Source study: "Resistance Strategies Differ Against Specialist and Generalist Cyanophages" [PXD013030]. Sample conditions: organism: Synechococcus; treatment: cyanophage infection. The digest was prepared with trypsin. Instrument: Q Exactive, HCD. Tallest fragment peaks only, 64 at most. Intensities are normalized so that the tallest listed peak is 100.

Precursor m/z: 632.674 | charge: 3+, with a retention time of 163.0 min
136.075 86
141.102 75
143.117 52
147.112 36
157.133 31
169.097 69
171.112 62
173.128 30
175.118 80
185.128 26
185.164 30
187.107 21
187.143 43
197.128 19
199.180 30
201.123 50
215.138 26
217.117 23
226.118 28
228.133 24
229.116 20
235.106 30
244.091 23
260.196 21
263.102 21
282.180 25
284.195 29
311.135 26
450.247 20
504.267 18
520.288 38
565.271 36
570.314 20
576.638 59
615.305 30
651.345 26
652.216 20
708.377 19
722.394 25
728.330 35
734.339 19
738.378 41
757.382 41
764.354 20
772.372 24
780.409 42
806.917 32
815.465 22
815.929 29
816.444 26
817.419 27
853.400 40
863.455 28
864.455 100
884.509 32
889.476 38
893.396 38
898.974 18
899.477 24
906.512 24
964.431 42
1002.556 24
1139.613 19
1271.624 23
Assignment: VALVGK[Carbamidomethyl]GLTFDSGGYNLK [70%]
Observed mass: 1895.000 Da
Peak assignments:
136.075 86 Y immonium
141.102 75 ?
143.117 52 a2
147.112 36 y1
157.133 31 ?
169.097 69 ?
171.112 62 b2
173.128 30 ?
175.118 80 ?
185.128 26 ?
185.164 30 ?
187.107 21 ?
187.143 43 ?
197.128 19 ?
199.180 30 ?
201.123 50 ?
215.138 26 ?
217.117 23 ?
226.118 28 ?
228.133 24 ?
229.116 20 ?
235.106 30 ?
244.091 23 ?
260.196 21 y2
263.102 21 ?
282.180 25 ?
284.195 29 b3
311.135 26 ?
450.247 20 ?
504.267 18 ?
520.288 38 ?
565.271 36 ?
570.314 20 ?
576.638 59 ?
615.305 30 ?
651.345 26 y6
652.216 20 ?
708.377 19 ?
722.394 25 ?
728.330 35 ?
734.339 19 ?
738.378 41 y7
757.382 41 y14 2+
764.354 20 ?
772.372 24 ?
780.409 42 ?
806.917 32 y15 2+
815.465 22 ?
815.929 29 ?
816.444 26 ?
817.419 27 ?
853.400 40 y8
863.455 28 y16 2+
864.455 100 ?
884.509 32 ?
889.476 38 ?
893.396 38 ?
898.974 18 y17 2+
899.477 24 y17 2+ iso1
906.512 24 ?
964.431 42 ?
1002.556 24 ?
1139.613 19 ?
1271.624 23 y12